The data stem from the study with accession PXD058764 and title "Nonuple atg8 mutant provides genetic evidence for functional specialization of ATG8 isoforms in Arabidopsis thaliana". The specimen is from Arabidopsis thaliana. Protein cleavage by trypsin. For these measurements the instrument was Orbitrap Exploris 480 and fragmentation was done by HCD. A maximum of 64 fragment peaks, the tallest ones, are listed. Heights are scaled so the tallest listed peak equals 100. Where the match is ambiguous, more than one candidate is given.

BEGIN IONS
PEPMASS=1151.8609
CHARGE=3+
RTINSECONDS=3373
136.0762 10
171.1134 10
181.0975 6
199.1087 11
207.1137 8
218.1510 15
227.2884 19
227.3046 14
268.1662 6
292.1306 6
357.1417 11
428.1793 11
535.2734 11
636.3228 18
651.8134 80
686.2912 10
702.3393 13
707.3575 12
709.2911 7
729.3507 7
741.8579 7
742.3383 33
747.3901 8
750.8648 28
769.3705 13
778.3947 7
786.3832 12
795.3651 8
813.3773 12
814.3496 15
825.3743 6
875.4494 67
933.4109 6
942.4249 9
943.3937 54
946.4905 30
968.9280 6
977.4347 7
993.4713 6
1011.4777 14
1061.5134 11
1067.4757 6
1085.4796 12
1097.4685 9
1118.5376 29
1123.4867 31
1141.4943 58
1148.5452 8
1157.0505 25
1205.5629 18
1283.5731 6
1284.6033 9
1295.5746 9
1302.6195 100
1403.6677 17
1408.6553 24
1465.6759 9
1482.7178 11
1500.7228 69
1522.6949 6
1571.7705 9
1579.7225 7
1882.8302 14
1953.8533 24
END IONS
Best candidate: AYGAEGHQEPTPGLGGGSTDAPTPSGDAPAATTTDAK - almost certain, 99%
PTMs: none | Mass error: +0.1 ppm | Matched intensity: 84% | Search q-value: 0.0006
Interpreted peaks:
* 136.0762 = immonium Y
* 171.1134 = int GL
* 181.0975 = int PT-H2O
* 199.1087 = int PT
* 207.1137 = a2
* 218.1510 = y2
* 268.1662 = int PGL
* 292.1306 = b3
* 357.1417 = int PSGD
* 428.1793 = int PSGDA
* 535.2734 = y5
* 636.3228 = y6
* 651.8134 = y14++
* 686.2912 = b7
* 702.3393 = y15++
* 707.3575 = y7
* 741.8579 = y16-H2O++
* 750.8648 = y16++
* 778.3947 = y8
* 786.3832 = y17++
* 814.3496 = b8
* 875.4494 = y9
* 933.4109 = b20-NH3++
* 943.3937 = b9
* 946.4905 = y10
* 968.9280 = b21-NH3++
* 977.4347 = b21++
* 1061.5134 = y11
* 1067.4757 = b23-H2O++
* 1118.5376 = y12
* 1123.4867 = b11-H2O
* 1141.4943 = b11
* 1148.5452 = y26-NH3++
* 1157.0505 = y26++
* 1205.5629 = y13
* 1284.6033 = y14-H2O
* 1295.5746 = b13
* 1302.6195 = y14
* 1403.6677 = y15
* 1408.6553 = b14
* 1465.6759 = b15
* 1482.7178 = y16-H2O
* 1500.7228 = y16
* 1522.6949 = b16
* 1571.7705 = y17
* 1579.7225 = b17
* 1882.8302 = b20
* 1953.8533 = b21